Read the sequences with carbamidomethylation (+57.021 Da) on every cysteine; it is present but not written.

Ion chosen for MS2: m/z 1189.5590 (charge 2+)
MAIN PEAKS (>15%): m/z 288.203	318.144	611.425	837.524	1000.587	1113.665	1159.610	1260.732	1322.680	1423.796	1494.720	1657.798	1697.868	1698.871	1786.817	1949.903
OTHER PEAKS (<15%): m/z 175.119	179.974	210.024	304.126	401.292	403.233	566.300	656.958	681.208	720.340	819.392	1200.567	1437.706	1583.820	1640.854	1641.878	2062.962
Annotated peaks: y8 (1000.587) | y7 (837.524) | y10 (1260.732) | y5 (611.425) | y9 (1113.665) | y14+i (1698.871) | y2 (288.203) | y14 (1697.868) | y11 (1423.796) | y1 (175.119) | y12 (1583.820) | y13 (1640.854) | y3 (401.292) | b3-H2O (304.126)
Likeliest peptide: SSFDDEGGCYFIYPEPLILR, probability 99%
Elemental formula: C109H156N24O34S | Monoisotopic mass: 2377.0936 Da | Measured neutral mass: 2377.103 Da

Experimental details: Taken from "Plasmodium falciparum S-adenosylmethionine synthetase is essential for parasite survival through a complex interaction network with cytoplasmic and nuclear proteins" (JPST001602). Biotin labelling (50 µM); streptavidin bead enrichment; SP3 tryptic digestion; nanoLC on HSS-T3 C18 with a 40-min gradient; Orbitrap Exploris 480 positive-mode DDA Top10; label-free quantification in MaxQuant; three technical replicates. The sample: organism: Plasmodium falciparum; strain: NF54; extract: streptavidin pull-down of biotinylated proteins; method: nanoLC-MS/MS Orbitrap Exploris 480 DDA positive mode. The enzyme used for digestion was trypsin. Ions fragmented via HCD.